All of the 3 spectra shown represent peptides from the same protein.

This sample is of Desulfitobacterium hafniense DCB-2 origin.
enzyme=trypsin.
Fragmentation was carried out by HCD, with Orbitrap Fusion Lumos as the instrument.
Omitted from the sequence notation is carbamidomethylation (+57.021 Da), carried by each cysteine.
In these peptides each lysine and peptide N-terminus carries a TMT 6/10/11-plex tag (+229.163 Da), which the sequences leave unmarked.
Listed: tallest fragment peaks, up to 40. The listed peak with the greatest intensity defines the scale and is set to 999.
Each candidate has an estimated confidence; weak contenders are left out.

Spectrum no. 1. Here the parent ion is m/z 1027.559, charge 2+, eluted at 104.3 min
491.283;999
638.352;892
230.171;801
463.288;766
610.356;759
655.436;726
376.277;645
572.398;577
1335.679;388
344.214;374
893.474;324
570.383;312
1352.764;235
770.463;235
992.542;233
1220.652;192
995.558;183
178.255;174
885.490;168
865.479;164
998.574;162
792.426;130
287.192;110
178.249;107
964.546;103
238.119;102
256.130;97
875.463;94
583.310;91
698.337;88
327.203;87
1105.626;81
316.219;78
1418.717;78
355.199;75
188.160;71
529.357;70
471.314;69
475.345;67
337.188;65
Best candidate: GGFFPGTVLDDM[Oxidation]PVK, probability 99%
Labelled peaks:
mz,ion
376.28,y1
475.35,y2
572.40,y3
287.19,b1
344.21,b2
491.28,b3
638.35,b4
792.43,b6
893.47,b7
992.54,b8
1105.63,b9
1220.65,b10
1335.68,b11
655.44,y4-CH4SO
770.46,y5-CH4SO
885.49,y6-CH4SO
998.57,y7-CH4SO
1352.76,y11-CH4SO
875.46,b7-H2O
1418.72,b12-CH4SO
316.22,a2
463.29,a3
610.36,a4
865.48,a7
964.55,a8
995.56,parent-CH4SO++
238.12,int(PGT-H2O)
256.13,int(PGT)
355.20,int(PGTV)
583.31,int(PGTVLD)
230.17,tag ion

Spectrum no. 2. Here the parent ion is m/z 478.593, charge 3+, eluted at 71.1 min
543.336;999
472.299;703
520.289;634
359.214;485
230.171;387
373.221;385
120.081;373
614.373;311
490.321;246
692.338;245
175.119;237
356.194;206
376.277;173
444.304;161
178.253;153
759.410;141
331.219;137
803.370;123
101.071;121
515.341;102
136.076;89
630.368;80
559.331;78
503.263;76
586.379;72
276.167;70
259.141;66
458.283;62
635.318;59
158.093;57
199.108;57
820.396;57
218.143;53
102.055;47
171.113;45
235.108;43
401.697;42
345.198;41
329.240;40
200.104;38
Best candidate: EIAAQGDFPTR, probability 99%
Labelled peaks:
mz,ion
175.12,y1
276.17,y2
373.22,y3
520.29,y4
635.32,y5
692.34,y6
820.40,y7
359.21,b1
472.30,b2
543.34,b3
614.37,b4
158.09,y1-NH3
259.14,y2-NH3
356.19,y3-NH3
503.26,y4-NH3
803.37,y7-NH3
401.70,y7-H2O++
331.22,a1
444.30,a2
515.34,a3
586.38,a4
171.11,int(PT-CO)
199.11,int(PT)
200.10,int(AQ)
101.07,imm(Q)
102.06,imm(E)
120.08,imm(F)
230.17,tag ion

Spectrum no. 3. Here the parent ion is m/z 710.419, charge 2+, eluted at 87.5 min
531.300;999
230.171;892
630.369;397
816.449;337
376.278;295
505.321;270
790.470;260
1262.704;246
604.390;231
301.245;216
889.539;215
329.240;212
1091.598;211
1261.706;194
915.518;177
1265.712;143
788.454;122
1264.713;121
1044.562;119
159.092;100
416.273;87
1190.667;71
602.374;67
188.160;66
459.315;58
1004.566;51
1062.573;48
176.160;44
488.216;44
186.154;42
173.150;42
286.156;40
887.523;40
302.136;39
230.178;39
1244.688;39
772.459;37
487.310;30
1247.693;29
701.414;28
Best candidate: VSDVWVEK, probability 99%
Labelled peaks:
mz,ion
376.28,y1
505.32,y2
604.39,y3
790.47,y4
889.54,y5
1004.57,y6
1091.60,y7
329.24,b1
416.27,b2
531.30,b3
630.37,b4
816.45,b5
915.52,b6
1044.56,b7
487.31,y2-H2O
772.46,y4-H2O
301.25,a1
602.37,a4
788.45,a5
887.52,a6
701.41,parent-H2O++
286.16,int(VW)
302.14,int(SDV)
488.22,int(SDVW)
159.09,imm(W)
230.17,tag ion

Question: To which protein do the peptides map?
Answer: Penicillin-binding protein 1A (Dhaf_0235, B8G0N4).

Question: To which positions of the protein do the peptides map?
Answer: GGFFPGTVLDDMPVK (410-424), EIAAQGDFPTR (692-702), VSDVWVEK (703-710).

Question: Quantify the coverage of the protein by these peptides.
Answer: Residue count: 34 covered of 880 total (4%).